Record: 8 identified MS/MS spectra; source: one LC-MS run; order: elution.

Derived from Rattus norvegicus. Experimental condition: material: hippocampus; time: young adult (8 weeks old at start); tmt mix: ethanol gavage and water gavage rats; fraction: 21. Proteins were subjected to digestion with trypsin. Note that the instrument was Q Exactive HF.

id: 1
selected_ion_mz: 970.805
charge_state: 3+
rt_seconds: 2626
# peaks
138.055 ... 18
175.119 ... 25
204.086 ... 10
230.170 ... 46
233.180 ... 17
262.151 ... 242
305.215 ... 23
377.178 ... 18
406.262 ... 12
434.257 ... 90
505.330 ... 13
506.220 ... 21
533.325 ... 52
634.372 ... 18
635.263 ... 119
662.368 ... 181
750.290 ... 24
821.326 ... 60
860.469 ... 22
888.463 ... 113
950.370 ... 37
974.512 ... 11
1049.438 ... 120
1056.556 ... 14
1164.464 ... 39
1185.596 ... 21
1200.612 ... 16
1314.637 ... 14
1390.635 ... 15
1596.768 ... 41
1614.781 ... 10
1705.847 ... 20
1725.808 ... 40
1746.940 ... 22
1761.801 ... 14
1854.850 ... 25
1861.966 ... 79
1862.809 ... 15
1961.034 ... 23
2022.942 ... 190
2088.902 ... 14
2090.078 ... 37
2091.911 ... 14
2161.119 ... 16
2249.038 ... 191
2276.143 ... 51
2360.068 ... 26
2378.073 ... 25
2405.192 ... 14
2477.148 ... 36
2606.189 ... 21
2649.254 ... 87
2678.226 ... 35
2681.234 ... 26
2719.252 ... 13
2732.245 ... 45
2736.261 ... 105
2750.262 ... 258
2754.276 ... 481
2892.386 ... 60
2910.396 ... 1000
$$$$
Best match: (+304.21)-EVEPEPAEEK(+304.21)DVEADEEDSR (prob. 99%)
Modifications: a TMTpro tag on the N-terminus and a TMTpro tag on K10
Monoisotopic mass: 2909.3911 Da
Stretches of unproven order: P4-E5, P6-A7
Annotated peaks:
2910.40	prec
262.15	y2
2249.04	y17
2022.94	y15
662.37	b3
1049.44	y9
635.26	y5
888.46	b5
434.26	b1
2649.25	b18
1861.97	b11
821.33	y7
533.33	b2
2276.14	b15
1596.77	y11
1725.81	y12
1164.46	y10
2090.08	b13
950.37	y8
2477.15	y19
2360.07	y18-H2O
175.12	y1
1854.85	y13
2378.07	y18
750.29	y6
1961.03	b12
305.22	whole tag
860.47	a5
1746.94	b10
506.22	y4
1185.60	b8
634.37	a3
377.18	y3
2161.12	b14
1056.56	b7
1314.64	b9
2405.19	b16
2719.25	b19-NH3
505.33	a2
406.26	a1
974.51	int(PAEEK(+304.21)D)

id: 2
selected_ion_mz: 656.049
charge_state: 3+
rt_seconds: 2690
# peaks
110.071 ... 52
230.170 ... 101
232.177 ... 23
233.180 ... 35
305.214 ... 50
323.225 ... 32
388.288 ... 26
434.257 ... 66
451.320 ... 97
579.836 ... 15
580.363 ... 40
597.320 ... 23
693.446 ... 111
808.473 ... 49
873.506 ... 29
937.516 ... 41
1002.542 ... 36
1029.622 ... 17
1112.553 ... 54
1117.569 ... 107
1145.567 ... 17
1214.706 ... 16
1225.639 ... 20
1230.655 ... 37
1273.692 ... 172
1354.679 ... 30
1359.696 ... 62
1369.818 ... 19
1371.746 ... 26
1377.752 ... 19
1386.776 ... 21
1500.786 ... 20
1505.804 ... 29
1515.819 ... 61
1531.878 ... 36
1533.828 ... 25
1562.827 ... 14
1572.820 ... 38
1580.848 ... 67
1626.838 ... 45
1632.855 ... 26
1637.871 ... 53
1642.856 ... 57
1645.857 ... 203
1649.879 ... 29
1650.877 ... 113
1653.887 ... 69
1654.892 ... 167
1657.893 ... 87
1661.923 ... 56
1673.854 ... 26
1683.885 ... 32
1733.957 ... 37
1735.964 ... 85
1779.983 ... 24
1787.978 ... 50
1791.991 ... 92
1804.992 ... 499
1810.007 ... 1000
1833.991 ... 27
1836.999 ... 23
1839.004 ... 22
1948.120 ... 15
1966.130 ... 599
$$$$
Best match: (+304.21)-EYK(+304.21)EDLEK(+304.21) (prob. 90%)
Modifications: a TMTpro tag on the N-terminus, a TMTpro tag on K3 and a TMTpro tag on K8
Monoisotopic mass: 1965.1240 Da
Stretches of unproven order: none
Annotated peaks:
1966.13	prec
1273.69	b5
693.45	y3
451.32	y1
434.26	b1
1515.82	b7
305.21	whole tag
808.47	y4
937.52	y5
580.36	y2
597.32	b2
1386.78	b6
1369.82	y6
1029.62	b3
579.84	b4^2+

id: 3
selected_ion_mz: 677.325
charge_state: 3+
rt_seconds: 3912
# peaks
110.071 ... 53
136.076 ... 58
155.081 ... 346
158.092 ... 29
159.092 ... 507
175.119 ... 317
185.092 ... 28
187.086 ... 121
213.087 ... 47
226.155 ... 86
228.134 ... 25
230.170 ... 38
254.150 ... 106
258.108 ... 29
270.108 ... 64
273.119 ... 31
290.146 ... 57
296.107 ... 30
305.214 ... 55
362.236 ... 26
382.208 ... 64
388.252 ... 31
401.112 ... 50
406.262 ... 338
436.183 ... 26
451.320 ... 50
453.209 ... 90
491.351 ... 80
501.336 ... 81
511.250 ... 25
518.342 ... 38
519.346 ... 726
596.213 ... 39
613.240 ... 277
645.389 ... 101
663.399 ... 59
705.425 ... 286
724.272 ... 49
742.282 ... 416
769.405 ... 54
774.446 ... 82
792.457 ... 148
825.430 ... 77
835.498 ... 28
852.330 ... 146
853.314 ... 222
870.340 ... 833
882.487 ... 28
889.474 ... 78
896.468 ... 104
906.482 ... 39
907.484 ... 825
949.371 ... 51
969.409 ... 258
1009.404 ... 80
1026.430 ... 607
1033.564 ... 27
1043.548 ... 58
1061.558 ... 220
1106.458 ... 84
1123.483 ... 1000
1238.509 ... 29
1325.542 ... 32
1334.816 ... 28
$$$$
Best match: (+304.21)-TLWSDPGVQEC(+57.02)YDR (prob. 99%)
Modifications: a TMTpro tag on the N-terminus and carbamidomethylation on C11
Monoisotopic mass: 2028.9536 Da
Stretches of unproven order: none
Annotated peaks:
1123.48	y9
870.34	y6
907.48	b5
519.35	b2
1026.43	y8
159.09	immonium W
742.28	y5
155.08	int(PG)
406.26	b1
175.12	y1
705.43	b3
613.24	y4
969.41	y7
853.31	y6-NH3
1061.56	b7
792.46	b4
852.33	y6-H2O
254.15	int(PGV)
453.21	y3
1106.46	y9-NH3
774.45	b4-H2O
501.34	b2-H2O
491.35	a2
1009.40	y8-NH3
889.47	b5-H2O
382.21	int(PGVQ)
270.11	int(DPG)
136.08	immonium Y
1043.55	b7-H2O
290.15	y2
305.21	whole tag
724.27	y5-H2O
213.09	int(DP)
596.21	y4-NH3
1325.54	y11
273.12	y2-NH3
258.11	int(QE)
158.09	y1-NH3
1238.51	y10
185.09	int(DP-CO)
1033.56	a7
436.18	y3-NH3
228.13	int(VQ)
511.25	int(PGVQE)

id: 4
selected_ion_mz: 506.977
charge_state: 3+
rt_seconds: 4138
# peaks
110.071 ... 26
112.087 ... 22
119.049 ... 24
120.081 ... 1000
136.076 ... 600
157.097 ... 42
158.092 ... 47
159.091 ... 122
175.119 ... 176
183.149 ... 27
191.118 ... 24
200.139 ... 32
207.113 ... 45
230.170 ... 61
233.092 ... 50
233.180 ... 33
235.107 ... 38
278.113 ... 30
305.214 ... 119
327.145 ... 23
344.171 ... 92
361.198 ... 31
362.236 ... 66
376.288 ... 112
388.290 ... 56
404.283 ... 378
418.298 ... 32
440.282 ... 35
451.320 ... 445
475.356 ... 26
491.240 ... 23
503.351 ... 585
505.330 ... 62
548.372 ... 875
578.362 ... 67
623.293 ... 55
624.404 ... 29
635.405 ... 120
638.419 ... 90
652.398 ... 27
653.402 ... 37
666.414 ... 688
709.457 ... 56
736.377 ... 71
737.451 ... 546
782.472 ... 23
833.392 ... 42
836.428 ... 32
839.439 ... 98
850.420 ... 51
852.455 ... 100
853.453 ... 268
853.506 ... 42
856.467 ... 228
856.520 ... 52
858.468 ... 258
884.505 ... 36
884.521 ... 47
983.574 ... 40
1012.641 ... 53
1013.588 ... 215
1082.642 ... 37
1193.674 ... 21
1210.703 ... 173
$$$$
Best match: (+304.21)-VVYAFSPK(+304.21) (prob. 99%)
Modifications: a TMTpro tag on the N-terminus and a TMTpro tag on K8
Monoisotopic mass: 1517.9103 Da
Stretches of unproven order: none
Annotated peaks:
120.08	immonium F
548.37	y2
666.41	b3
136.08	immonium Y
503.35	b2
737.45	b4
451.32	y1
404.28	b1
635.41	y3
305.21	whole tag
376.29	a1
638.42	a3
709.46	a4
856.52	a5
884.52	b5
207.11	int(YA-CO)
853.51	y5
235.11	int(YA)
475.36	a2
782.47	y4

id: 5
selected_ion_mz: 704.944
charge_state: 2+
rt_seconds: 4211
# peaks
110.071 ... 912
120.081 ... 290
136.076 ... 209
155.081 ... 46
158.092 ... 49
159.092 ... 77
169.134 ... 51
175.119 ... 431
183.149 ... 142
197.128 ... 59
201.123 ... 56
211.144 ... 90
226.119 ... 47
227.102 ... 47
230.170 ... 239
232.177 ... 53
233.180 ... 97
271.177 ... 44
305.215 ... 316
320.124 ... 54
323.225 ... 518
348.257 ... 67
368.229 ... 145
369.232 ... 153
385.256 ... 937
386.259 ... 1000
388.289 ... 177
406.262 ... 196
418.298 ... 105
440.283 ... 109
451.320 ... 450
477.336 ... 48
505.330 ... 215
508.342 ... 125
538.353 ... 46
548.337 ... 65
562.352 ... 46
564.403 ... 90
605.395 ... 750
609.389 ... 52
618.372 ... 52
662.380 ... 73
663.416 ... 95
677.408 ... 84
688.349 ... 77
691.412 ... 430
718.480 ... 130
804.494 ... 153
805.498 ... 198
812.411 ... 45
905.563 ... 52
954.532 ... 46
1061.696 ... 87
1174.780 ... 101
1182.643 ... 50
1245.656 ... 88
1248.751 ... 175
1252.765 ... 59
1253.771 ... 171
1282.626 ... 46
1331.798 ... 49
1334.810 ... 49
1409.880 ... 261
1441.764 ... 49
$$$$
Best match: (+304.21)-TVWLPGK(+304.21) (prob. 99%)
Modifications: a TMTpro tag on the N-terminus and a TMTpro tag on K7
Monoisotopic mass: 1407.8735 Da
Stretches of unproven order: none
Annotated peaks:
605.40	y3
451.32	y1
691.41	b3
305.22	whole tag
505.33	b2
406.26	b1
804.49	b4
718.48	y4
508.34	y2
663.42	a3
159.09	immonium W
477.34	a2

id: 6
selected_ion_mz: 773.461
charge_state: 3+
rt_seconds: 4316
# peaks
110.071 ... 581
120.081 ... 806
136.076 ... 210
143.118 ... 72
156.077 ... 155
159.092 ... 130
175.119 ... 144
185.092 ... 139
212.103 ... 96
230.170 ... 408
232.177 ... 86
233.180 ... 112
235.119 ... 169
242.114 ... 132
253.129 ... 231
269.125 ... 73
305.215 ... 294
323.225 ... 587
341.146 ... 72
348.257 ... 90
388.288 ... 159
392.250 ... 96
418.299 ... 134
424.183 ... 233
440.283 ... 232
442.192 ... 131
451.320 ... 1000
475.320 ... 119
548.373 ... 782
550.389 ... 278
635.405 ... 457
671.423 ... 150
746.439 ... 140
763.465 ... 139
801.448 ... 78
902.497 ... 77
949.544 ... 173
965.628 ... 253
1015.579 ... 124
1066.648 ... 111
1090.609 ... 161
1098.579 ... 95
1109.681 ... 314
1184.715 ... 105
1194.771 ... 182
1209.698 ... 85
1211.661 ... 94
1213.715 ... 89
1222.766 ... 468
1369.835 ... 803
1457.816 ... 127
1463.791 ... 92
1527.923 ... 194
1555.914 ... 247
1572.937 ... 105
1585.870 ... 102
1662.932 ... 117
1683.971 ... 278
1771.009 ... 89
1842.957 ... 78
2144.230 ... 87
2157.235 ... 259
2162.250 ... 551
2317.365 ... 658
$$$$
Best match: (+304.21)-LK(+304.21)DGSLFWQSPK(+304.21) (prob. 99%)
Modifications: a TMTpro tag on the N-terminus, a TMTpro tag on K2 and a TMTpro tag on K12
Monoisotopic mass: 2317.3616 Da
Stretches of unproven order: K2-D3, G4-S5
Annotated peaks:
451.32	y1
120.08	immonium F
1369.84	b7
548.37	y2
1222.77	b6
635.41	y3
1109.68	b5
305.22	whole tag
1683.97	b9
965.63	b3
1555.91	b8
1527.92	a8
1194.77	a6
949.54	y5
746.44	y4-NH3
185.09	int(SP)
763.47	y4
418.30	b1
159.09	immonium W
1771.01	b10
1209.70	y7

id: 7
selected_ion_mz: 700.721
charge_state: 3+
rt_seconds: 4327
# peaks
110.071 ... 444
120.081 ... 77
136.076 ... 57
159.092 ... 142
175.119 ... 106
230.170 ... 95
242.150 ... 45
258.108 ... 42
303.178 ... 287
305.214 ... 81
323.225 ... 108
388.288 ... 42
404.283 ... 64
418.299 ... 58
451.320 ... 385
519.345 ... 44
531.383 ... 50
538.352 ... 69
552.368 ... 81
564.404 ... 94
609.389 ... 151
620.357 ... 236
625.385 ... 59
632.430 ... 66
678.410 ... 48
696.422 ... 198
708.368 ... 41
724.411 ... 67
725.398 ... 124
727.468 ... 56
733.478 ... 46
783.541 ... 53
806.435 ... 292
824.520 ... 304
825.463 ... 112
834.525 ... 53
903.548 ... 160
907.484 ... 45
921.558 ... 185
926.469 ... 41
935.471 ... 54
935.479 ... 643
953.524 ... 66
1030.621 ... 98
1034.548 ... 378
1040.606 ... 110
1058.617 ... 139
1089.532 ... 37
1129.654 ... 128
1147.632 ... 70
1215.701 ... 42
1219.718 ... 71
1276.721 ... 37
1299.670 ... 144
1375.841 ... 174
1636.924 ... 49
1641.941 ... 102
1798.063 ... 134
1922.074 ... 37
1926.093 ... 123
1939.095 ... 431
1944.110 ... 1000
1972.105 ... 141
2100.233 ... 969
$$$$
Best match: (+304.21)-VSEWEVIQESGTK(+304.21) (prob. 99%)
Modifications: a TMTpro tag on the N-terminus and a TMTpro tag on K13
Monoisotopic mass: 2099.1396 Da
Stretches of unproven order: S2-E3
Annotated peaks:
935.48	b5
451.32	y1
1034.55	b6
806.44	b4
620.36	b3
696.42	y4
609.39	y3
159.09	immonium W
825.46	y5
552.37	y2
305.21	whole tag
1147.63	b7
953.52	y6
404.28	b1
678.41	y4-H2O
907.48	a5

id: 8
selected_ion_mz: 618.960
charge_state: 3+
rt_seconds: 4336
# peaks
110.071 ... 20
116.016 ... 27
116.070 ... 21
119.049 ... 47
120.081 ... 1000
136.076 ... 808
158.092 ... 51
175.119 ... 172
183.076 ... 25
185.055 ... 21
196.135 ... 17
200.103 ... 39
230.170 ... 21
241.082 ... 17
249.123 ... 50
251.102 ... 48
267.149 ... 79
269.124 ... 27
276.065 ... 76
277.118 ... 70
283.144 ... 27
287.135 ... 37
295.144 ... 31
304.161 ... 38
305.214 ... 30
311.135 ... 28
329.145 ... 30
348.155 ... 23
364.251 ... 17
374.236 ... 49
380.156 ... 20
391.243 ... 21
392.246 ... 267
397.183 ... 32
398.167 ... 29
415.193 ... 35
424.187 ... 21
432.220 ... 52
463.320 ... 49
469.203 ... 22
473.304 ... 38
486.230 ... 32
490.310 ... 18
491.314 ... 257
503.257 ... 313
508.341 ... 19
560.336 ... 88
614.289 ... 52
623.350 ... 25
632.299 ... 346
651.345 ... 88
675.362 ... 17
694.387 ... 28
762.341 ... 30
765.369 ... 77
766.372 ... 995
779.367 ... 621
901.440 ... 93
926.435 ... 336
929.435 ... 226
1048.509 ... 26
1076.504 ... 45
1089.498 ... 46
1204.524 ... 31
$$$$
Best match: (+304.21)-SVC(+57.02)DYFFEAQER (prob. 99%)
Modifications: a TMTpro tag on the N-terminus and carbamidomethylation on C3
Monoisotopic mass: 1853.8579 Da
Stretches of unproven order: none
Annotated peaks:
120.08	immonium F
766.37	b4
136.08	immonium Y
779.37	y6
632.30	y5
926.44	y7
503.26	y4
392.25	b1
491.31	b2
929.44	b5
175.12	y1
901.44	a5
651.35	b3
267.15	int(FF-CO)
276.07	int(C(+57.02)D)
277.12	int(FE)
614.29	y5-H2O
432.22	y3
158.09	y1-NH3
249.12	int(FE-CO)
463.32	a2
1089.50	y8
1076.50	b6
200.10	int(AQ)
473.30	b2-H2O
304.16	y2
287.14	y2-NH3
415.19	y3-NH3
486.23	y4-NH3
1204.52	y9
295.14	int(FF)
329.15	int(EAQ)
762.34	y6-NH3
305.21	whole tag
311.14	int(EAQ-H2O)
1048.51	a6
623.35	a3
348.16	int(FEA)
424.19	int(FFE)
364.25	a1